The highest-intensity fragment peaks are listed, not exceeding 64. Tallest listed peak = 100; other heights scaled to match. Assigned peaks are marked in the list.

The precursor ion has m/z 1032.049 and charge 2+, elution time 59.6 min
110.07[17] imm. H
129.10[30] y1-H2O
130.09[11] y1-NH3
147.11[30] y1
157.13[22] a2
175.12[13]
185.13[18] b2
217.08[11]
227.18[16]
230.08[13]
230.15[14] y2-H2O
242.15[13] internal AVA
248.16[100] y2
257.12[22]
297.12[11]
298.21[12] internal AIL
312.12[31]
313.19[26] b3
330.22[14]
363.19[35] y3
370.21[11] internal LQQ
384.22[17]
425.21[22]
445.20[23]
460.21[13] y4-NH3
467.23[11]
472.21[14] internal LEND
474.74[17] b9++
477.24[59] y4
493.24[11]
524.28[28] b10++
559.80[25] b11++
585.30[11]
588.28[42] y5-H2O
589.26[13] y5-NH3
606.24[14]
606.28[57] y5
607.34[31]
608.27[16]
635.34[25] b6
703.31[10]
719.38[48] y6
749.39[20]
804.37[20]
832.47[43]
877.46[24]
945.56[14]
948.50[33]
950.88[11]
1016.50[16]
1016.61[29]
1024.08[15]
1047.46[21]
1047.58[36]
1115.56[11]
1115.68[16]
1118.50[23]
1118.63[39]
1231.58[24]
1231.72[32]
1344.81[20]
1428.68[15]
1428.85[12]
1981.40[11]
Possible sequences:
1. ALQQGHNQAVAILLENDTK: very high
Chemical formula: C88H147N27O30 | Theoretical neutral mass: 2062.0807 Da | Backbone bonds with an ion: 12 of 18 | From protein: Ankyrin-2 (ANK2, Q01484) | Taxon: Homo sapiens | Observed mass: 2062.083 Da

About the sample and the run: Sample source (organism): Homo sapiens. Sample details: clinical group: histologically normal; time: adult; material: frontal cortex; extract: basic reversed-phase peptide fractionation; method: basic reversed-phase fractionation, LTQ Orbitrap Elite; fraction: 15. Fragmentation type: HCD.